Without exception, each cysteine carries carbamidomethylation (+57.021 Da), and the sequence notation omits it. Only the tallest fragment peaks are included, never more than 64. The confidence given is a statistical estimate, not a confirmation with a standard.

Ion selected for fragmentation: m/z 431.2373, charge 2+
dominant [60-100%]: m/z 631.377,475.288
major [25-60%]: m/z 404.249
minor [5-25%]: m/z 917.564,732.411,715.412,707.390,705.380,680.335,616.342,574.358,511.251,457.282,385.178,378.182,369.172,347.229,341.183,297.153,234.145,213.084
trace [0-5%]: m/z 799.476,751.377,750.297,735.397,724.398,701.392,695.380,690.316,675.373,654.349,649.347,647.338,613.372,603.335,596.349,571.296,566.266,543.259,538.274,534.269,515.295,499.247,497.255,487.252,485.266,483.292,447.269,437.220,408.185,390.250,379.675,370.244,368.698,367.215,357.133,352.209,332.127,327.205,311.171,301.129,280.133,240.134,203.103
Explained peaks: 234.145 y2+ +SK, 347.229 y3+ +L, 404.249 y4+ +G, 475.288 y5+ +A, 574.358 y6+ +V, 631.377 y7+ +G, 457.282 y5-H2O+, 613.372 y7-H2O+, 213.084 b2-H2O+, 203.103 a2+
Possible identities: {"ETGVAGLSK": 0.99}
Modifications: none | Error: -0.3 ppm | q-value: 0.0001 | Protein match: Aminopeptidase N (Fjoh_1551, A5FJN6) | Species: Flavobacterium johnsoniae | Neutral mass: 860.460 Da | Stretches of unproven order: E1-T2, S8-K9

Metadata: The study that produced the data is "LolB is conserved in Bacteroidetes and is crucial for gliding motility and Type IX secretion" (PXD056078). Taxon: Flavobacterium johnsoniae. Digestion was done with trypsin. The spectra were recorded on timsTOF Pro.